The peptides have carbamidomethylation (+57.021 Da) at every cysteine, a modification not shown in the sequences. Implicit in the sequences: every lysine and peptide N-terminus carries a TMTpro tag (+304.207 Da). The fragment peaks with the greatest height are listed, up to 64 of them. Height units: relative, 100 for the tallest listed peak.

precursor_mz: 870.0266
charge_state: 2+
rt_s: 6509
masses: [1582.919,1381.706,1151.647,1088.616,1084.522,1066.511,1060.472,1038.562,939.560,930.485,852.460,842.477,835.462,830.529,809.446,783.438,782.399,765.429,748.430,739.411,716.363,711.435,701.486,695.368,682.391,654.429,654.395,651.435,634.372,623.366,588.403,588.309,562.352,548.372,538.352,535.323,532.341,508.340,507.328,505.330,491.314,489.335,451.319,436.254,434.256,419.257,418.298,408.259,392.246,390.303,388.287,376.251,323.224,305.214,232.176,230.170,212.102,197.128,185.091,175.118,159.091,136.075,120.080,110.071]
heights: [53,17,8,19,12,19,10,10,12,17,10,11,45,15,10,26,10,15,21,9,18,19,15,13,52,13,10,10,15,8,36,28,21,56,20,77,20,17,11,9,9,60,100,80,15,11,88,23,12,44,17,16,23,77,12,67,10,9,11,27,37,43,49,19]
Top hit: IAVLEEELSK
Probability correct: 0.99
Modifications: only the fixed ones | Chemical formula: C66[13C]14H137N13[15N]4O24 | Monoisotopic mass: 1738.0373 Da | Error: +0.7 ppm | Bonds covered: 8 of 9 | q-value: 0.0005 | From protein: Kinesin-like protein KIF11 (Kif11, Q6P9P6)
Peak annotations: 451.319: y1, 418.298: b1, 305.214: whole tag, 489.335: b2, 390.303: a1, 588.403: b3, 538.352: y2, 1088.616: b7, 701.486: b4, 830.529: b5, 651.435: y3, 1038.562: y6, 1151.647: y7

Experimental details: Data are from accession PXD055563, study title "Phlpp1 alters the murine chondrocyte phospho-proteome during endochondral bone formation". The biological material was derived from Mus musculus. The sample: material: chondrocytes; extract: total protein (unenriched); fraction: 03. The enzyme used for digestion was trypsin. The experiment used Orbitrap Fusion Lumos as its mass spectrometer.